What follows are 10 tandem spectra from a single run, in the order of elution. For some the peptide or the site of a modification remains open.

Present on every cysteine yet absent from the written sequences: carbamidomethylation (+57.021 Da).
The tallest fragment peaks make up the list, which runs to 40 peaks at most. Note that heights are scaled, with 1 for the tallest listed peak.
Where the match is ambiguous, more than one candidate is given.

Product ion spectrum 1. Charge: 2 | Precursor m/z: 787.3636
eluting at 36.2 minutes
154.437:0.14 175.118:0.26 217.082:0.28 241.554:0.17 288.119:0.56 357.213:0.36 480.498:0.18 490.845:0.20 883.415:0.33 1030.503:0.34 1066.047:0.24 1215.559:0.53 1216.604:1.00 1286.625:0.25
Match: TDAAGQFEEHELAR [high, 90%]
Mods: none
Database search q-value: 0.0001
Neutral mass: 1572.713 Da
Identified fragments: 175.118 y1 | 217.082 b2 | 288.119 b3 | 883.415 y7 | 1030.503 y8 | 1215.559 y10 | 1286.625 y11

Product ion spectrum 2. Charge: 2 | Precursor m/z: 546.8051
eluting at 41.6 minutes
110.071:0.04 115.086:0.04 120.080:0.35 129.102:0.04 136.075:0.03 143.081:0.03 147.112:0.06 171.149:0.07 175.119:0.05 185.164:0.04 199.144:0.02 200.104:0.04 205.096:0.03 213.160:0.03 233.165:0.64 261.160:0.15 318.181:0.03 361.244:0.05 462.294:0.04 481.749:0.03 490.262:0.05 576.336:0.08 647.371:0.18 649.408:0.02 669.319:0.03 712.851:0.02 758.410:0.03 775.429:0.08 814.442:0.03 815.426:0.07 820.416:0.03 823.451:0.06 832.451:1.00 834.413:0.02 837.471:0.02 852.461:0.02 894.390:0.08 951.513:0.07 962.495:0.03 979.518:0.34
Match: IFGQANTTLK [very high, 99%]
Mods: none
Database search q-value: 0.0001
Neutral mass: 1091.596 Da
Identified fragments: 120.080 imm F | 129.102 y1-18 | 147.112 y1 | 200.104 internal QA | 205.096 internal FG | 233.165 a2 | 261.160 b2 | 318.181 b3 | 361.244 y3 | 462.294 y4 | 481.749 y9-17^2+ | 490.262 y9^2+ | 576.336 y5 | 647.371 y6 | 758.410 y7-17 | 775.429 y7 | 814.442 y8-18 | 815.426 y8-17 | 832.451 y8 | 962.495 y9-17 | 979.518 y9

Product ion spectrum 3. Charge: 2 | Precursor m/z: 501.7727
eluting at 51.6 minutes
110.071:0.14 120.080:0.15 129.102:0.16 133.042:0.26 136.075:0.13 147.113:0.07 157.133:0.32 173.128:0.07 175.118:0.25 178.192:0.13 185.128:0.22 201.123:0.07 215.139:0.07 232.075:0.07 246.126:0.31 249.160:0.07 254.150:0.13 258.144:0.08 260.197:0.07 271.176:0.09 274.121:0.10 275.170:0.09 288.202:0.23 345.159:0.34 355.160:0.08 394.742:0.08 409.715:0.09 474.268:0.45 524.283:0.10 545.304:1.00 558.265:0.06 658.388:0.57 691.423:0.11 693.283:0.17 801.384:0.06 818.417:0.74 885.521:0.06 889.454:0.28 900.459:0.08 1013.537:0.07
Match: LACLAGELR [very high, 99%]
Mods: only the fixed ones
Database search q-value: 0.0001
Neutral mass: 1001.531 Da
Identified fragments: 133.042 imm C(cam) | 157.133 a2 | 175.118 y1 | 185.128 b2 | 232.075 internal AC | 246.126 internal CL-28 | 271.176 y2-17 | 274.121 internal CL | 288.202 y2 | 345.159 b3 | 409.715 y7^2+ | 474.268 y4 | 545.304 y5 | 658.388 y6 | 801.384 y7-17 | 818.417 y7 | 889.454 y8

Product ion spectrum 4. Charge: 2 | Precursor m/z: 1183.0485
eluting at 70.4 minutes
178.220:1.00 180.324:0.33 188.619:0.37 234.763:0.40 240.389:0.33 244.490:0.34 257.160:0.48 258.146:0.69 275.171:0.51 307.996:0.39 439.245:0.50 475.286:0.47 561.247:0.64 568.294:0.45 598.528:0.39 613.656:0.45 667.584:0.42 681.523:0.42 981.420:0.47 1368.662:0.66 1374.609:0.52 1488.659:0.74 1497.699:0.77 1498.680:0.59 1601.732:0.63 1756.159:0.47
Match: GEMSRPGEVCSALNLCESLQK [high, 90%]
Mods: only the fixed ones
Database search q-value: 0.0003
Neutral mass: 2364.082 Da
Identified fragments: 257.160 y2-18 | 258.146 y2-17 | 275.171 y2 | 475.286 y4 | 561.247 b5 | 1374.609 b13 | 1488.659 b14 | 1601.732 b15

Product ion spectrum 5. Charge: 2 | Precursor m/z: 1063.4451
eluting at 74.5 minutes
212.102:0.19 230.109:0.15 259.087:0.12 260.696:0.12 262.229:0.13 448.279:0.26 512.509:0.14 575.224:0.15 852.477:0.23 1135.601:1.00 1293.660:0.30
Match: SEEMDM[Oxidation]DHIMTWATDVAK [very low, 20%]; SEEM[Oxidation]DMDHIMTWATDVAK [very low, 20%]; SEEMDMDHIM[Oxidation]TWATDVAK [very low, 20%]
The fragments leave the site open.
Neutral mass: 2124.876 Da
Identified fragments (top candidate): 1135.601 y10

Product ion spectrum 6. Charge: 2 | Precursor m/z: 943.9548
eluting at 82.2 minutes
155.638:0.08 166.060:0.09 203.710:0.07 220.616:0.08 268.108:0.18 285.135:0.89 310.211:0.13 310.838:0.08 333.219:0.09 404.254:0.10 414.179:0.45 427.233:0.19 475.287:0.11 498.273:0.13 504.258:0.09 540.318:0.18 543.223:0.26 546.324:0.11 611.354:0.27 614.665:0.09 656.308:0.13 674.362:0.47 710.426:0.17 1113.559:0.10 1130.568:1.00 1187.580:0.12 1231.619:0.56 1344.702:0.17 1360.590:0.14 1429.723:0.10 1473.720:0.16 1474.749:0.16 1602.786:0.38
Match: FHEEITPMLDGITNNR [high, 90%]
Mods: none
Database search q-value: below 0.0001
Neutral mass: 1885.895 Da
Identified fragments: 285.135 b2 | 414.179 b3 | 504.258 y4 | 543.223 b4 | 656.308 b5 | 674.362 y6 | 1130.568 y10 | 1231.619 y11 | 1344.702 y12 | 1602.786 y14

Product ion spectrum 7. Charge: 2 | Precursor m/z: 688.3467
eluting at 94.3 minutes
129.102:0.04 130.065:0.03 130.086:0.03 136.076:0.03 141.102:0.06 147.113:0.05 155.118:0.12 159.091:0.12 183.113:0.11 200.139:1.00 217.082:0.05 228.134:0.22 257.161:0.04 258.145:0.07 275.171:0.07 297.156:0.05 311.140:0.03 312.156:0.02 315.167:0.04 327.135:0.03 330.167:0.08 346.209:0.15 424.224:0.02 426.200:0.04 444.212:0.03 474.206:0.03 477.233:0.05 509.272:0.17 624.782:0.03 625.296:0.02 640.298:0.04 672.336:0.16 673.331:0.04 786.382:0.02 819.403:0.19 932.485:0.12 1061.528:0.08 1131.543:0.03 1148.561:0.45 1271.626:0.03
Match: NISELFYYAQK [very high, 99%]
Mods: none
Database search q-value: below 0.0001
Neutral mass: 1374.679 Da
Identified fragments: 129.102 y1-18 | 130.086 y1-17 | 136.076 imm Y | 147.113 y1 | 200.139 a2 | 217.082 internal SE | 228.134 b2 | 257.161 y2-18 | 258.145 y2-17 | 275.171 y2 | 297.156 b3-18 | 311.140 internal FY | 312.156 internal ISE-18 | 315.167 b3 | 327.135 internal YY | 330.167 internal ISE | 346.209 y3 | 424.224 internal LFY | 426.200 b4-18 | 444.212 b4 | 477.233 internal SELF | 509.272 y4 | 672.336 y5 | 819.403 y6 | 932.485 y7 | 1061.528 y8 | 1131.543 y9-17 | 1148.561 y9

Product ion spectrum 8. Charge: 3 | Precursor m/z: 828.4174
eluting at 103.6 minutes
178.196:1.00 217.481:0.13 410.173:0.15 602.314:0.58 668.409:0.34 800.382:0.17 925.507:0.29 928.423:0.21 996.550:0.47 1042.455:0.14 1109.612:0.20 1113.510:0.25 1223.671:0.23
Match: SNAHYNLQNAFNLAEQHLGLTK [high, 90%]
Mods: none
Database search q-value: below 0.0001
Neutral mass: 2482.230 Da
Identified fragments: 410.173 b4 | 668.409 y6 | 800.382 b7 | 925.507 y8 | 928.423 b8 | 996.550 y9 | 1042.455 b9 | 1109.612 y10 | 1113.510 b10 | 1223.671 y11

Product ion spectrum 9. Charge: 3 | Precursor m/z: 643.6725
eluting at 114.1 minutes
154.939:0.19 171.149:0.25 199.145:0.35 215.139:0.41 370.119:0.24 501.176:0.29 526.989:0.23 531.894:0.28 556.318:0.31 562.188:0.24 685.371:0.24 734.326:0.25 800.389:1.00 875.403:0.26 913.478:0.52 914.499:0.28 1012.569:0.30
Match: VVAVGYINEAIDEGNPLR [high, 90%]
Mods: none
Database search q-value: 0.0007
Neutral mass: 1927.996 Da
Identified fragments: 171.149 a2 | 199.145 b2 | 556.318 y5 | 685.371 y6 | 800.389 y7 | 913.478 y8

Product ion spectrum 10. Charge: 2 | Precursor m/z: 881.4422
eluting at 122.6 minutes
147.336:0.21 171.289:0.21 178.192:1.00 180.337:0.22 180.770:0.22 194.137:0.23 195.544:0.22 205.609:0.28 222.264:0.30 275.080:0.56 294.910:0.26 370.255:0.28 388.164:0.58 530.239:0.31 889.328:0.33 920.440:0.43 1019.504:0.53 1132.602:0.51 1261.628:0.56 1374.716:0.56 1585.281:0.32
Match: NCLIELVNCQMVLR [high, 90%]
Mods: only the fixed ones
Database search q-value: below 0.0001
Neutral mass: 1760.870 Da
Identified fragments: 275.080 b2 | 388.164 b3 | 920.440 y7 | 1019.504 y8 | 1132.602 y9 | 1261.628 y10 | 1374.716 y11

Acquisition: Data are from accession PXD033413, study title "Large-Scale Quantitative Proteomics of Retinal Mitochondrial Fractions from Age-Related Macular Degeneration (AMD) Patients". The material is from Homo sapiens. Sample conditions: material: retinal pigment epithelium, organelle-enriched fraction; clinical group: early AMD (Minnesota Grading System stage 2). The proteins had been digested by trypsin. Recorded on Orbitrap Fusion Lumos.